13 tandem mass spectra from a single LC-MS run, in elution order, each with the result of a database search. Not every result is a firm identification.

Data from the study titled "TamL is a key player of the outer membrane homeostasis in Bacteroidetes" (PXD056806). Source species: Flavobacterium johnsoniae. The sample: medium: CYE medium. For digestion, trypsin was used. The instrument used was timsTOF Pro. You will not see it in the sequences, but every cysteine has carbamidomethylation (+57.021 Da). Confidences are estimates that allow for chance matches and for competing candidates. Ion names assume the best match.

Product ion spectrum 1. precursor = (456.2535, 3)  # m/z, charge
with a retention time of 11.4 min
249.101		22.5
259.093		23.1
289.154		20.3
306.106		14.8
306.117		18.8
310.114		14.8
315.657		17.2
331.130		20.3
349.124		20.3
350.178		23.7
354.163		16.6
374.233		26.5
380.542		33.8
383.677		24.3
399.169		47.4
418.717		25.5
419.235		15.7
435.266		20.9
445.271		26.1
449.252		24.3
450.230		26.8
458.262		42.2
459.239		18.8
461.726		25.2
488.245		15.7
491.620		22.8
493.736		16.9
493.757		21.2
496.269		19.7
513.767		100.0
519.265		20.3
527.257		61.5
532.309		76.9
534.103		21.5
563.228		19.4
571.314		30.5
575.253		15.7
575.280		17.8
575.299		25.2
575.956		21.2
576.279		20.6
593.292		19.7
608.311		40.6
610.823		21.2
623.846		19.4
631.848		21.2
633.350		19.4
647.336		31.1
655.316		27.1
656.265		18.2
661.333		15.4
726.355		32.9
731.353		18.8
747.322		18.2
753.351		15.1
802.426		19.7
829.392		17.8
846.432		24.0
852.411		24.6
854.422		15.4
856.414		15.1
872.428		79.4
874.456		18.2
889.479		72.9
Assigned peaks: y3 (374.233), y10^3 (380.542), b9-18^2 (488.245), y9^2 (513.767), y5 (532.309), b5-18 (575.299), b5-17 (576.279), b11^2 (610.823), y8 (889.479)
Putative IDs: {"NIIHDNKASNLK": 0.90}
Molecular formula: C58H99N19O19
Precursor error: +1.6 ppm
Backbone bonds with an ion: 6 of 11
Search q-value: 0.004
Neutral mass: 1365.739 Da
Order not fixed by the main ion series: N1-I2, D5-K7, A8-S9, N10-L11

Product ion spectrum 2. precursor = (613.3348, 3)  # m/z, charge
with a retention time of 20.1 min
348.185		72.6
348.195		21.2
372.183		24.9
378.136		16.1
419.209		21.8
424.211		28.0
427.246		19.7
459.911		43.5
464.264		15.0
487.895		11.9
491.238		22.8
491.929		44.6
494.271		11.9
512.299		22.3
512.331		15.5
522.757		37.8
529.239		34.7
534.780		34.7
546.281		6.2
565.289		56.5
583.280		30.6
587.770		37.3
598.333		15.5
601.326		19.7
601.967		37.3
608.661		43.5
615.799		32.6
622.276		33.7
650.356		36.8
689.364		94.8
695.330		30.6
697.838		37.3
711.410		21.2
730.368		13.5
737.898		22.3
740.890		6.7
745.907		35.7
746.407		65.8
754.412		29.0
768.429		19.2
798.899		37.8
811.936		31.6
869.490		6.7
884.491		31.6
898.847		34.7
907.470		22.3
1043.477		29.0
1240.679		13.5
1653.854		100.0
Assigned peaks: b6-18^2 (348.185), b3 (348.195), VHNL internal (464.264), y4-17 (494.271), YLHD internal (529.239), b5 (598.333), y12^2 (689.364), y6 (711.410), y13^2 (745.907), y7 (768.429), y8 (869.490), y11 (1240.679), y14 (1653.854)
Putative IDs: {"AIYLHDKQTGTVHNLK": 0.90}
Molecular formula: C82H132N24O24
Precursor error: -1.1 ppm
Backbone bonds with an ion: 7 of 15
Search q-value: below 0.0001
Neutral mass: 1836.983 Da
Order not fixed by the main ion series: A1-I2, D6-Q8, T11-K16

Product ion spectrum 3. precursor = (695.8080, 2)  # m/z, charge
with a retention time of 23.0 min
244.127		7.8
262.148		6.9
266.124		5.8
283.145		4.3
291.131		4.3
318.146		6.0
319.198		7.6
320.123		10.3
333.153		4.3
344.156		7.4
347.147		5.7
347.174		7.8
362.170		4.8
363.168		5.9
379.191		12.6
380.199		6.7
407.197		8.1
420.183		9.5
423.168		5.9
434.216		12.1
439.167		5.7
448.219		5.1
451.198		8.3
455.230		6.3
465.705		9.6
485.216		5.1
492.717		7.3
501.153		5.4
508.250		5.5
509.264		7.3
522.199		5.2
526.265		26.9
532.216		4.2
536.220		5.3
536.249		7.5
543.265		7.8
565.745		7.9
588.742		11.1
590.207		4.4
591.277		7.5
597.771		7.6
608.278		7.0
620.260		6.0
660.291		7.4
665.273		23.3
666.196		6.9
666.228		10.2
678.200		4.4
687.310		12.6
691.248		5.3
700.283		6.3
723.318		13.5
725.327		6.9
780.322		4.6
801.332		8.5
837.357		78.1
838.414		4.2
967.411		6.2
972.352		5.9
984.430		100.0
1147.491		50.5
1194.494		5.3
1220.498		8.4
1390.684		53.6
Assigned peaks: b3 (244.127), y3 (319.198), b4 (407.197), y4 (434.216), y10^2 (492.717), b5-18 (536.249), y11-17^2 (565.745), y6 (608.278), y13^2 (660.291), parent-17^2 (687.310), y7 (723.318), y8 (780.322), y9 (837.357), y10-17 (967.411), y10 (984.430), y11 (1147.491)
Putative IDs: {"ATAYFGGDSSDATK": 0.99}
Molecular formula: C59H87N15O24
Precursor error: -2.4 ppm
Backbone bonds with an ion: 9 of 13
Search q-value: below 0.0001
Neutral mass: 1389.601 Da
Order not fixed by the main ion series: T2-A3, A12-K14

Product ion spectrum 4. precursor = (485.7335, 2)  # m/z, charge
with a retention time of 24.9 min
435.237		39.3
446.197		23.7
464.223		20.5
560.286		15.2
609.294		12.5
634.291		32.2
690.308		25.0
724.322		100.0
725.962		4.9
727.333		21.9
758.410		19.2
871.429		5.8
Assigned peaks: y3 (435.237), y5 (609.294), y6 (724.322)
Putative IDs: {"VFDSSYPR": 0.90}
Molecular formula: C44H63N11O14
Precursor error: -3.2 ppm
Backbone bonds with an ion: 3 of 7
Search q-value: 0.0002
Neutral mass: 969.452 Da
Order not fixed by the main ion series: V1-F2, Y6-R8

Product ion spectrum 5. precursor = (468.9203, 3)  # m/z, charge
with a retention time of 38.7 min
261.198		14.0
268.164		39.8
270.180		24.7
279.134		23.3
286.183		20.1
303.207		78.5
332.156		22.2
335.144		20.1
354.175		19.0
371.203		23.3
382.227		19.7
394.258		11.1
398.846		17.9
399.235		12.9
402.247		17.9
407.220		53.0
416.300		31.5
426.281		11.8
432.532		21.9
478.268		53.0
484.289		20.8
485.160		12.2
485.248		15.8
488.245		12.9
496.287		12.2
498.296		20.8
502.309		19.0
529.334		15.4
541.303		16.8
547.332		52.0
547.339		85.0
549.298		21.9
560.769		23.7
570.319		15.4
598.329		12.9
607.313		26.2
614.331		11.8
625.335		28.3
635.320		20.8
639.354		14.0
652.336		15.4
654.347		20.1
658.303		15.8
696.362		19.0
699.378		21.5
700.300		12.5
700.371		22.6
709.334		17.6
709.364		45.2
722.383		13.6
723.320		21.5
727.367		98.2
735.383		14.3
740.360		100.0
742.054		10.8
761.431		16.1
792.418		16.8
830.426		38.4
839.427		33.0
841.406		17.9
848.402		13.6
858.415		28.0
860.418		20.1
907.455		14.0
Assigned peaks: y2-17 (286.183), RVD internal (371.203), b3 (399.235), y3 (416.300), IRVD internal (484.289), b4 (498.296), y4 (547.339), b11-17^2 (607.313), b6-18 (652.336), a7 (699.378), b7-18 (709.364), b7 (727.367), y7 (792.418), b8 (858.415), y8 (907.455)
Putative IDs: {"EIRVDGGMMLKR": 0.99}
Molecular formula: C58H105N19O17S2
Precursor error: +1.0 ppm
Backbone bonds with an ion: 6 of 11
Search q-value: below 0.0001
Neutral mass: 1403.739 Da
Order not fixed by the main ion series: E1-R3, L10-R12

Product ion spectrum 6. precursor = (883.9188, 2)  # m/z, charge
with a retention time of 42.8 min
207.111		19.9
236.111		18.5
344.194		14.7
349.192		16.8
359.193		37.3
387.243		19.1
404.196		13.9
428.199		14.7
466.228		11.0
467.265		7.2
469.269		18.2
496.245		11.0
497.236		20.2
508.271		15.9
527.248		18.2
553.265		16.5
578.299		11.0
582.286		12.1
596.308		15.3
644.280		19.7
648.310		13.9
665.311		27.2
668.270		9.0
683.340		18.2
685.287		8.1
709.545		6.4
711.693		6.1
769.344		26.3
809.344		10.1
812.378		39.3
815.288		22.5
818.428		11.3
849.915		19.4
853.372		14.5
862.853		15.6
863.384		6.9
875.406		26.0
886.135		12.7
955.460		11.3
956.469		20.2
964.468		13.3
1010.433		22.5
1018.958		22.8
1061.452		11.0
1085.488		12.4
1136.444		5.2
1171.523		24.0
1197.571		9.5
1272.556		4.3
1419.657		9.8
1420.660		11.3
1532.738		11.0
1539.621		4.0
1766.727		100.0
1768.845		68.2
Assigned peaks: a2 (207.111), y3 (359.193), y4 (496.245), y5 (553.265), b5-18 (578.299), b5 (596.308), b6 (683.340), y7 (769.344), b7 (812.378), parent-17^2 (875.406), y9 (955.460), y11 (1171.523), y12 (1272.556), y13 (1419.657), y13 iso1 (1420.660), y14 (1532.738)
Putative IDs: {"AYLFTSESVSEGHPDK": 0.99}
Molecular formula: C78H115N19O28
Precursor error: +4.0 ppm
Backbone bonds with an ion: 10 of 15
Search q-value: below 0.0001
Neutral mass: 1765.823 Da
Order not fixed by the main ion series: A1-Y2, S8-V9, S10-E11, P14-K16

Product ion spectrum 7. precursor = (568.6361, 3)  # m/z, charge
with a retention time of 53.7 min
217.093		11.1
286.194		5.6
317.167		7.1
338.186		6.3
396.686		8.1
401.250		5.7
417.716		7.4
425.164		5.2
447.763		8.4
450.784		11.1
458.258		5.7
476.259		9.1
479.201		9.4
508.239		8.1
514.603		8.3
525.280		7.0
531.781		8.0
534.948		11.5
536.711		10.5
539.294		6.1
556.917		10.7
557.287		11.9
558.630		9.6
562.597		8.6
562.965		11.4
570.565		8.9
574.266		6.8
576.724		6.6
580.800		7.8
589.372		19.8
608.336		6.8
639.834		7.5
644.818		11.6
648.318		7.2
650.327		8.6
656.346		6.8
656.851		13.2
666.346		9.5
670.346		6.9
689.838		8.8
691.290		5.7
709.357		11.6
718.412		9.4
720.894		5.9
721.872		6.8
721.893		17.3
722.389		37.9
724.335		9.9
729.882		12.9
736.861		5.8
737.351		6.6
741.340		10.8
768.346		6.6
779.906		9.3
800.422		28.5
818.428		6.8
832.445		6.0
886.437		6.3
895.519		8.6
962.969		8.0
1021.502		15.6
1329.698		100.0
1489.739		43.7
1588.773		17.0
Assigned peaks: y4-18 (401.250), parent-17^3 (562.965), y6 (589.372), y13-18^2 (656.346), y13-17^2 (656.851), y7 (718.412), y14^2 (721.893), y8 (832.445), y13 (1329.698)
Putative IDs: {"NFLGPTLENEGLGSKK": 0.90}
Molecular formula: C75H122N20O25
Precursor error: -1.5 ppm
Backbone bonds with an ion: 5 of 15
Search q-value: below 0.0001
Neutral mass: 1702.886 Da
Order not fixed by the main ion series: N1-F2, G4-E8, G11-K16

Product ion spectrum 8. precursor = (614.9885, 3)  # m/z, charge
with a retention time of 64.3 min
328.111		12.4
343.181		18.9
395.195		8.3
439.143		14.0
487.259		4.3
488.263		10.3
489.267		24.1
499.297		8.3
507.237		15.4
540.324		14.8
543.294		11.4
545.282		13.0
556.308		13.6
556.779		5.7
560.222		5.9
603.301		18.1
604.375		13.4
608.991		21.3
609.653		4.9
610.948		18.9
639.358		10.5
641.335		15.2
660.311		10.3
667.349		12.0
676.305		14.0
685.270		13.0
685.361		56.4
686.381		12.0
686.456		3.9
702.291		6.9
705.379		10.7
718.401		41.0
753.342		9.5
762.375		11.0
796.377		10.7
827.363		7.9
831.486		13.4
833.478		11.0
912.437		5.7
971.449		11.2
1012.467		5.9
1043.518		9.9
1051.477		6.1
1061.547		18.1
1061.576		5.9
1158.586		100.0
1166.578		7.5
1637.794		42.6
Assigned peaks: PDD internal (328.111), b7^2 (343.181), b5 (487.259), parent-18^3 (608.991), b7-18 (667.349), b13-18^2 (676.305), PDDLDE internal (685.270), b7 (685.361), y6 (718.401), y7 (831.486), b10 (1012.467), y9-18 (1043.518), y9 (1061.547), y10 (1158.586)
Putative IDs: {"TRTGAPTPDDLDELLTK": 0.90}
Molecular formula: C78H131N21O30
Precursor error: +3.6 ppm
Backbone bonds with an ion: 5 of 16
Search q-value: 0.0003
Neutral mass: 1841.944 Da
Order not fixed by the main ion series: T1-A5, P6-T7, D12-K17

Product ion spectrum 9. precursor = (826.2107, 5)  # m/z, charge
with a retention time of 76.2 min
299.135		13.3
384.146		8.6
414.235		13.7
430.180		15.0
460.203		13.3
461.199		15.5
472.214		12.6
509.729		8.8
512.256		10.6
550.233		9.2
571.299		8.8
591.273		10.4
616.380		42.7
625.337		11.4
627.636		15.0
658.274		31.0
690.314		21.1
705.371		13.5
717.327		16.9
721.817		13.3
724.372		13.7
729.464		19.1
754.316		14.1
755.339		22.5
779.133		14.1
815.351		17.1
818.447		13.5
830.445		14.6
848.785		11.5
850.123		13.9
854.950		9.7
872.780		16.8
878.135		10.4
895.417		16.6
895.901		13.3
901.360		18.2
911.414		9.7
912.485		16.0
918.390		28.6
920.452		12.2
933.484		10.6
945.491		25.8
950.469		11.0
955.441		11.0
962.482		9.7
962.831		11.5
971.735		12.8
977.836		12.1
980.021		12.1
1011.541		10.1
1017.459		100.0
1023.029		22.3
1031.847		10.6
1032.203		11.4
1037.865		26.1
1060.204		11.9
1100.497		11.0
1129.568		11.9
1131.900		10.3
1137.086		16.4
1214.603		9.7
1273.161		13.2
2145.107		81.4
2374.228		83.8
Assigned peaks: b5-17 (384.146), b6 (472.214), y5 (616.380), b8 (658.274), y6 (729.464), b9 (755.339), y23^3 (848.785), b10-17 (901.360), b10 (918.390), b11 (1017.459), y20^2 (1137.086), y19 (2145.107), y21 (2374.228)
Putative IDs: {"TGAGNAADPYVYNTTSGITQTSSINSHDWFGALINLNKK": 0.90}
Molecular formula: C181H276N50O61
Precursor error: +3.4 ppm
Backbone bonds with an ion: 11 of 38
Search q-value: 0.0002
Neutral mass: 4126.017 Da
Order not fixed by the main ion series: T1-A6, A7-D8, Y12-S16, G17-I18, T21-L33, N35-K39

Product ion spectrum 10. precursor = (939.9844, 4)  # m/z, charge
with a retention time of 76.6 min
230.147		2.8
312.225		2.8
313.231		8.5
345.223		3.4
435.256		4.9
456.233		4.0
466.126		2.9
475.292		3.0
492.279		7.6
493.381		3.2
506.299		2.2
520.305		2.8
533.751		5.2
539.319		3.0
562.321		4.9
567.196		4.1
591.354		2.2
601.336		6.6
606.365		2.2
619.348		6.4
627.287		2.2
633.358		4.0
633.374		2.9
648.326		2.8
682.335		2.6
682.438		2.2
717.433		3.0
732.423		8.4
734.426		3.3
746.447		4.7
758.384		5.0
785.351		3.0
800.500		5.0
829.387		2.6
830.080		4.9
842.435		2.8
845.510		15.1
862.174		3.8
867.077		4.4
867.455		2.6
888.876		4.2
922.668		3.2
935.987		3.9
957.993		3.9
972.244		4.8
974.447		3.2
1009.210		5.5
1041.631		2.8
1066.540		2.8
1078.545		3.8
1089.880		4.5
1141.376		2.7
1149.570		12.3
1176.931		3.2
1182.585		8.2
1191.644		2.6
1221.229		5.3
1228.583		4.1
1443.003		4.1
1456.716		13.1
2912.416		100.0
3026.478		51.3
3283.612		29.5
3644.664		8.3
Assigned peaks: b3 (312.225), b4 (475.292), b5 (562.321), b6-18 (601.336), b6 (619.348), y6 (682.335), b7 (732.423), b8 (845.510), y33^4 (862.174), b10 (1041.631), y21^2 (1078.545), y28^2 (1456.716), y28 (2912.416)
Putative IDs: {"IVVYSGILPVTQDESGLATVMGHEVSHALANHGAQR": 0.90}
Molecular formula: C163H262N48O52S
Precursor error: +0.8 ppm
Backbone bonds with an ion: 9 of 35
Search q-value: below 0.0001
Neutral mass: 3755.908 Da
Order not fixed by the main ion series: I1-V3, P9-V10, T11-S15, G16-A30, N31-R36

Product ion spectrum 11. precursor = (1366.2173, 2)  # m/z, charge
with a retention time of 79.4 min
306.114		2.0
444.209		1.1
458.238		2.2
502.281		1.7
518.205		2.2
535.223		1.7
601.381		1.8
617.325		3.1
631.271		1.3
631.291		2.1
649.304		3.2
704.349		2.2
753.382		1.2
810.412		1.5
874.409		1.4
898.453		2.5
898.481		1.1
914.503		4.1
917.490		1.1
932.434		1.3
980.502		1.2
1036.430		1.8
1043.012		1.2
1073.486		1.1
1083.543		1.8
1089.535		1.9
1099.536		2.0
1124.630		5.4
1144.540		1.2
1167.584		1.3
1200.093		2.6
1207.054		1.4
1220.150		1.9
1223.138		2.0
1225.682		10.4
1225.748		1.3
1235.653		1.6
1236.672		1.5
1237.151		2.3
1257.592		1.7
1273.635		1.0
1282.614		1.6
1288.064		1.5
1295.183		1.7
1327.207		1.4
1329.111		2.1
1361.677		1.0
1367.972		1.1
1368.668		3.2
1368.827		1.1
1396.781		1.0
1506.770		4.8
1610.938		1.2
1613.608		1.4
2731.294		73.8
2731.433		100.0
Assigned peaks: y6 (617.325), y7 (704.349), b8-18 (874.409), y9 (914.503), y11 (1124.630), y12 (1225.682), y24^2 (1235.653), b14 (1506.770), parent (2731.433)
Putative IDs: {"FNPTSMTITETIAVTPLPLSNDAAVK": 0.60}
Neutral mass: 2730.420 Da

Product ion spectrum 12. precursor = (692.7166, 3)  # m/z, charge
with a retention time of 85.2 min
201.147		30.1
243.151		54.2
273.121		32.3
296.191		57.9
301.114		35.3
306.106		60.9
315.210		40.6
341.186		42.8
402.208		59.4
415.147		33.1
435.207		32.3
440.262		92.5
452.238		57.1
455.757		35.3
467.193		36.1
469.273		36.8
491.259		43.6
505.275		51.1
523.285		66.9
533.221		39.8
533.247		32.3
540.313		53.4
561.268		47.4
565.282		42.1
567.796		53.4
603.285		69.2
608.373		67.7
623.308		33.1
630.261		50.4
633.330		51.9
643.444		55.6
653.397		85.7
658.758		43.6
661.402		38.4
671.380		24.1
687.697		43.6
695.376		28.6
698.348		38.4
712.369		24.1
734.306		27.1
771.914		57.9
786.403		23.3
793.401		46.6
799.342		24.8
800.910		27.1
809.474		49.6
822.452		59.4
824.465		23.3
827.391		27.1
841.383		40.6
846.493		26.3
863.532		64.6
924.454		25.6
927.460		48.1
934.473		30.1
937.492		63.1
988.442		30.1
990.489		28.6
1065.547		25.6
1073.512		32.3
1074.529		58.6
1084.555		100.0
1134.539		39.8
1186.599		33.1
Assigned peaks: FDGF internal (467.193), LINQ internal (469.273), y4 (505.275), b5-17 (523.285), b5 (540.313), b6 (653.397), y12^2 (712.369), y7 (822.452), b8-17 (846.493), b8 (863.532), y8 (937.492), y9 (1084.555)
Putative IDs: {"ALINQLPLEFDGFIQMVK": 0.90}
Molecular formula: C97H154N22O26S
Precursor error: +7.4 ppm
Backbone bonds with an ion: 7 of 17
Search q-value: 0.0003
Neutral mass: 2075.128 Da
Order not fixed by the main ion series: A1-Q5, P7-L8, G12-I14, Q15-K18

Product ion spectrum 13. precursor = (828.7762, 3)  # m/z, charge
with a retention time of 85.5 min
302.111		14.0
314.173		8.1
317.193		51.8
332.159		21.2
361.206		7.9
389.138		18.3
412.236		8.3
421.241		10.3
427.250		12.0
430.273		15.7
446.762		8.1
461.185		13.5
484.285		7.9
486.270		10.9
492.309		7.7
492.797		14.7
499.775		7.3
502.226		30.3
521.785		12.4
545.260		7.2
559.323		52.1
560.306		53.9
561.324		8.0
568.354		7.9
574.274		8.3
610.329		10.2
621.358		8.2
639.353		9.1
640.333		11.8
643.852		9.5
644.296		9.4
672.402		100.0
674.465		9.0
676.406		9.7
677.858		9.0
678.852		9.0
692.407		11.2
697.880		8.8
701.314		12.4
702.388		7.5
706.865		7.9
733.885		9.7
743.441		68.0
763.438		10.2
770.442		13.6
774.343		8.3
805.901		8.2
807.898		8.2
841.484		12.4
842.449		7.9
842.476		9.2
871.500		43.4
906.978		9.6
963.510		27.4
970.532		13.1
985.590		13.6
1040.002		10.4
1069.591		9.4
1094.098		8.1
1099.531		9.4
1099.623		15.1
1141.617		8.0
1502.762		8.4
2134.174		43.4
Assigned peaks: WD internal (302.111), LAE internal (314.173), y3 (317.193), b3-18 (332.159), y8-18^2 (427.250), y4 (430.273), y9-17^2 (484.285), y9^2 (492.797), SWDL internal (502.226), y5 (559.323), b5 (560.306), PLPLAE internal (621.358), b6-18 (639.353), y6 (672.402), y12-18^2 (677.858), y7 (743.441), b7 (770.442), b8 (841.484), y8 (871.500), b9 (970.532), y10 (1099.623), y21^2 (1141.617)
Putative IDs: {"TTFPLPLAEAASWDLQAIELAAR": 0.99}
Molecular formula: C114H178N28O34
Precursor error: +0.3 ppm
Backbone bonds with an ion: 13 of 22
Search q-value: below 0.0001
Neutral mass: 2483.307 Da
Order not fixed by the main ion series: F3-L5, P6-L7, A10-W13, A21-R23